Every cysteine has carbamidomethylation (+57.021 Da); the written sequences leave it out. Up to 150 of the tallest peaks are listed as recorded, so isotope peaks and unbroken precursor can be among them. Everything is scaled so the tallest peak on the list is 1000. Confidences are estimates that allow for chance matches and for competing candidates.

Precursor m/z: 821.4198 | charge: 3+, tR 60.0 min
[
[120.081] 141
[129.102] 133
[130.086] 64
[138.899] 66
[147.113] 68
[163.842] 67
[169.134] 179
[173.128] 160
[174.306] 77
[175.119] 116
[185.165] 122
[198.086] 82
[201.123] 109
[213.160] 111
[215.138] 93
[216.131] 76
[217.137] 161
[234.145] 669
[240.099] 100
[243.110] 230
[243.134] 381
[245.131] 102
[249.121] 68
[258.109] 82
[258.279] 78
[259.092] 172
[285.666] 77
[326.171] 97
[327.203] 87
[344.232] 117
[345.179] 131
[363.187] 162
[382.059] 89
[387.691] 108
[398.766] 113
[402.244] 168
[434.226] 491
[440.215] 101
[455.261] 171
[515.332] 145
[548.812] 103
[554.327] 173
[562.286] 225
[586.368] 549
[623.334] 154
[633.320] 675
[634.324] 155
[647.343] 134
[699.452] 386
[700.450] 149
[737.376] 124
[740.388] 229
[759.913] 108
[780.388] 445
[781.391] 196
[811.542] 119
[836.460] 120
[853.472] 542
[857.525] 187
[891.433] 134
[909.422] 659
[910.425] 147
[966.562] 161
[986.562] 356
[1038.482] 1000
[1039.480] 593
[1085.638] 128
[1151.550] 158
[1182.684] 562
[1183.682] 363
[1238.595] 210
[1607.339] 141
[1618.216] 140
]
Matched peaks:
| m/z | ion |
|---|---|
| 120.081 | imm F |
| 129.102 | y(1)-18 |
| 130.086 | y(1)-17 |
| 147.113 | y(1) |
| 173.128 | int. SL-28 |
| 185.165 | a(2) |
| 201.123 | int. SL |
| 213.160 | b(2) |
| 215.138 | int. LE-28 |
| 216.131 | y(2)-18 |
| 234.145 | y(2) |
| 240.099 | int. EQ-18 |
| 243.110 | int. NQ |
| 243.134 | int. LE |
| 258.109 | int. EQ |
| 259.092 | int. EE |
| 327.203 | b(3) |
| 345.179 | y(3)-18 |
| 363.187 | y(3) |
| 434.226 | y(4) |
| 455.261 | b(4) |
| 554.327 | b(5) |
| 562.286 | y(5) |
| 633.320 | y(6) |
| 634.324 | y(6)+i |
| 740.388 | b(7) |
| 780.388 | y(7) |
| 781.391 | y(7)+i |
| 836.460 | b(8)-17 |
| 853.472 | b(8) |
| 891.433 | y(8)-18 |
| 909.422 | y(8) |
| 910.425 | y(8)+i |
| 966.562 | b(9) |
| 1038.482 | y(9) |
| 1039.480 | y(9)+i |
| 1151.550 | y(10) |
| 1238.595 | y(11) |
Putative peptide: VLNQVADLLEQSLEEFAQAESK picked at isotope +1
ID confidence: strong
PTMs: none
Molecular formula: C107H173N27O39
Calculated monoisotopic mass: 2460.2384 Da
Share of listed intensity explained: 63%
Protein's organism: Homo sapiens
Residues whose order the peaks leave open: V1-L2, A6-D7, E10-Q11

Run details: Material from Homo sapiens was analysed. Digestion of the proteins employed trypsin. The experiment used HCD for fragmentation.